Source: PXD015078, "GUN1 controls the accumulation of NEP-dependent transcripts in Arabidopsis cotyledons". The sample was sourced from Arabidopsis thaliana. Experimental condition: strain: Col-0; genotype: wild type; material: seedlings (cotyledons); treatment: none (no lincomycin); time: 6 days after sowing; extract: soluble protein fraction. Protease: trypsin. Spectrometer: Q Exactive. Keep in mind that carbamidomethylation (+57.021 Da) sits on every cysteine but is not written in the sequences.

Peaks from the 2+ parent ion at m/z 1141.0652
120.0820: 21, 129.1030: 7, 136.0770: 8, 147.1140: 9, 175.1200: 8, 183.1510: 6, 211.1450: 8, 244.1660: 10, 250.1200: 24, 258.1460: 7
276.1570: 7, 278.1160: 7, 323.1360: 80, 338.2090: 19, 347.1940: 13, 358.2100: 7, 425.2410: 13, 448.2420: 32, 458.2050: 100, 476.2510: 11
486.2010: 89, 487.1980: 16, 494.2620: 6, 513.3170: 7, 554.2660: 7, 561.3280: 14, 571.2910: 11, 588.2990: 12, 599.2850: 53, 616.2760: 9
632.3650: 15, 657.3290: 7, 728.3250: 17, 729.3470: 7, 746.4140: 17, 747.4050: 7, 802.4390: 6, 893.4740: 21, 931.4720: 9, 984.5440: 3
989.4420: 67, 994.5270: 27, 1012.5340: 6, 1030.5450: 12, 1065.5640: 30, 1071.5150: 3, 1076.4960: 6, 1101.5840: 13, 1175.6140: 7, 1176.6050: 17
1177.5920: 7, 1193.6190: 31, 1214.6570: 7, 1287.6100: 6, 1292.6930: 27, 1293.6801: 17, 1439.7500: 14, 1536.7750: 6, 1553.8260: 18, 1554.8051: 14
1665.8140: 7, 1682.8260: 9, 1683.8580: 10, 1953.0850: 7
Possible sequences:
  [-17.0265]-QPNYLENFVQATFNALTAEK: 0.99
Elemental formula: C104H153N25O33; Residues whose order the peaks leave open: Q1-N3
Peaks accounted for:
458.2050 → a4
486.2010 → b4
323.1360 → b3
989.4420 → b8
599.2850 → b5
448.2420 → y4
1193.6190 → y11
1065.5640 → y10
1292.6930 → y12
994.5270 → y9
250.1200 → int NY-CO
893.4740 → y8
120.0820 → Imm-F
1176.6050 → y11-NH3
746.4140 → y7
728.3250 → b6
632.3650 → y6
1439.7500 → y13
561.3280 → y5
347.1940 → y3
571.2910 → a5
147.1140 → y1
136.0770 → Imm-Y
258.1460 → y2-H2O
276.1570 → y2
278.1160 → int NY
129.1030 → y1-H2O
1665.8140 → y15-NH3
1175.6140 → y11-H2O
1536.7750 → y14-NH3
1287.6100 → b11